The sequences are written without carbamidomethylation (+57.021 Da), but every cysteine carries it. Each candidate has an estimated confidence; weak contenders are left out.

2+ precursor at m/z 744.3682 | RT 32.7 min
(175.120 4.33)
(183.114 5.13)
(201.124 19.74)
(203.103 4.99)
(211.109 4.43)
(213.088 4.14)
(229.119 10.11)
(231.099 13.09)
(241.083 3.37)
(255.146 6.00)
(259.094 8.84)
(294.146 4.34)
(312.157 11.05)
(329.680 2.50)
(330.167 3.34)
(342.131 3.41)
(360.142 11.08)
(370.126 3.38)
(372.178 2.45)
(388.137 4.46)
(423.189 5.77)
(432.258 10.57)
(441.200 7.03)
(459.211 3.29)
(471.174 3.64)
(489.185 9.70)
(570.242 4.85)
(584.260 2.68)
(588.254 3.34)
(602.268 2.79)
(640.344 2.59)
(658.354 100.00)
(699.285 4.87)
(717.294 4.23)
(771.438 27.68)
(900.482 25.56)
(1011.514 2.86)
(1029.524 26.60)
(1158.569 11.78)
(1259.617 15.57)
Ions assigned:
175.120 y1 +R
432.258 y4 +GTV
658.354 y6 +PE
329.680 y6(2+)
771.438 y7 +L
900.482 y8 +E
1029.524 y9 +E
1158.569 y10 +E
1259.617 y11 +T
229.119 b2 +EV
330.167 b3 +T
459.211 b4 +E
588.254 b5 +E
717.294 b6 +E
640.344 y6-18
1011.514 y9-18
211.109 b2-18
312.157 b3-18
441.200 b4-18
570.242 b5-18
699.285 b6-18
201.124 a2
203.103 internal-TE-28
213.088 internal-TE-18
231.099 internal-TE
241.083 internal-EE-18
259.094 internal-EE
342.131 internal-TEE-18
360.142 internal-TEE
370.126 internal-EEE-18
372.178 internal-EEL
388.137 internal-EEE
489.185 internal-TEEE
Leading candidate: EVTEEELPEGTVR
Reliability: 99%
Elemental formula: C62H102N16O26
Theoretical neutral mass: 1486.7151 Da
Error: +4.5 ppm
Explained intensity: 93%
Bond coverage: 8 of 12
Protein's organism: Homo sapiens
Observed mass: 1486.722 Da
Order not shown by the fragments: E1-V2, P8-E9, G10-V12

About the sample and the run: Origin (species): Homo sapiens. Frag. method: HCD.